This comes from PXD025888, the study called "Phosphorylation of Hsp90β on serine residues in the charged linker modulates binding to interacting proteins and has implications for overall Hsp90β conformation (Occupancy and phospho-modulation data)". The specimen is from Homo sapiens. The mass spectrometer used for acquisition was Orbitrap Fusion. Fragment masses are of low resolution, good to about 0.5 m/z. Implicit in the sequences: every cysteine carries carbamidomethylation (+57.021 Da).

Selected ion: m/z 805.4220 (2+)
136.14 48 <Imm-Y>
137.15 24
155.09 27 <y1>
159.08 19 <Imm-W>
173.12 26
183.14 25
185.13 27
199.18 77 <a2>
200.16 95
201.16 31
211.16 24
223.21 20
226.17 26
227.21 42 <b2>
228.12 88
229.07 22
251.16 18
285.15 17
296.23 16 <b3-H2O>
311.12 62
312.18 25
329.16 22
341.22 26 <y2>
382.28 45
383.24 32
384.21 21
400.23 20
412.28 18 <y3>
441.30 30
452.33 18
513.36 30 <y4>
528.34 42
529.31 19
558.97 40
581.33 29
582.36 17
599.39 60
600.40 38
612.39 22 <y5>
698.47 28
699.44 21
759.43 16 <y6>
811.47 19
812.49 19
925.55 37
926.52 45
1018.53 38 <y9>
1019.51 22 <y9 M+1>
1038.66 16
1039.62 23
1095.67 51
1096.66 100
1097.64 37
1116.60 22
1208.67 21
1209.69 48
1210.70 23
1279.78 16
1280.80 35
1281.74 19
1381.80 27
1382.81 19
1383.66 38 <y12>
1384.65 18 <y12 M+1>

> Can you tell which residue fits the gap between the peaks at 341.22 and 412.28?
Between the peaks lies a gap of 71.06, matching alanine (A), for which the residue mass is 71.04.

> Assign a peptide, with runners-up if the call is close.
ILSDYGTTFVTAWK[Label:13C(6)15N(2)] (confidence 99%)

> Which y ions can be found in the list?
y1, y2, y3, y4, y5, y6, y9 and y12.

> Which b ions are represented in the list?
b2.

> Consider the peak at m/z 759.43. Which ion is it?
What appears at m/z 759.43 is y6, namely the last 6 residues (FVTAWK), charge 1+.